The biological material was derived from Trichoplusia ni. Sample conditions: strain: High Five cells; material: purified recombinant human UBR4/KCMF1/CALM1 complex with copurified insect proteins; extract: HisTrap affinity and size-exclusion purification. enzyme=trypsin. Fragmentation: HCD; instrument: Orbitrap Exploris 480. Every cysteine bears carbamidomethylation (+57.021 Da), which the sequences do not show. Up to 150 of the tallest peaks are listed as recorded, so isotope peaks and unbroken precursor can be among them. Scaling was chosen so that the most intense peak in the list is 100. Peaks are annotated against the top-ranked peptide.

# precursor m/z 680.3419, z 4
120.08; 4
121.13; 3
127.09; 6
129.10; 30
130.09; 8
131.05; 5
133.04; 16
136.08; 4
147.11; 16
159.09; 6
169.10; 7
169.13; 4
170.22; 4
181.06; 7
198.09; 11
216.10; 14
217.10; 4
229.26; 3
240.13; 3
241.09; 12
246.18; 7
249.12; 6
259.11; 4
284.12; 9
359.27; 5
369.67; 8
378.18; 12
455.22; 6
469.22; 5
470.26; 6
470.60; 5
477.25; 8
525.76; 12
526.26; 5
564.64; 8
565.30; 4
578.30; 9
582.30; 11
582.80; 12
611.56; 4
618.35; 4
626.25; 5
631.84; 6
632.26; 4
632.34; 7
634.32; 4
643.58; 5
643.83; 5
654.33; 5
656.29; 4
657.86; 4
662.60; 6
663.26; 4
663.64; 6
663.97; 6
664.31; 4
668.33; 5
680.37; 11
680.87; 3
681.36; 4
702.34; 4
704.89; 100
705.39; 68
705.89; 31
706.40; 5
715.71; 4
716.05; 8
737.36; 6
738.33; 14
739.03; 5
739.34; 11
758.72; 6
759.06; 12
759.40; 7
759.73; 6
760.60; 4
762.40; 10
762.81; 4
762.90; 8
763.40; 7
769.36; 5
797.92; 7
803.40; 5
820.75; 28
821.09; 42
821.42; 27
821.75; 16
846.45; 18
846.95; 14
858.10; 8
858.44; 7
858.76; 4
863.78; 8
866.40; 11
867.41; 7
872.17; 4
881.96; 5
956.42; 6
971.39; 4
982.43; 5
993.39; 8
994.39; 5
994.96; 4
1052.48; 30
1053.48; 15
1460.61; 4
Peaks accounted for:
y1: 147.11
y2: 246.18
y3: 359.27
y12++: 704.89
y12+++: 470.26
y13++: 762.40
y14++: 797.92
y15++: 846.45
y15+++: 564.64
y19+++: 715.71
y20+++: 758.72
y21+++: 820.75
b1: 131.05
b2: 259.11
b7: 956.42
y1-H2O: 129.10
y1-NH3: 130.09
b2-H2O: 241.09
internal APA: 240.13
internal PAD: 284.12
immonium C(cam): 133.04
immonium W: 159.09
y12+++ 13C: 470.60
y12++ 13C: 705.39
y12++ 13C2: 705.89
y12++ 13C3: 706.40
y19+++ 13C: 716.05
y20+++ 13C: 759.06
y20+++ 13C2: 759.40
y20+++ 13C3: 759.73
y13++ 13C: 762.90
y13++ 13C2: 763.40
y21+++ 13C: 821.09
y21+++ 13C2: 821.42
y21+++ 13C3: 821.75
y15++ 13C: 846.95
Peptide matches:
1) [+43.0058]-SQWERPEAPADPGEIRCSHLLVK (55%)
Precursor neutral mass: 2717.338 Da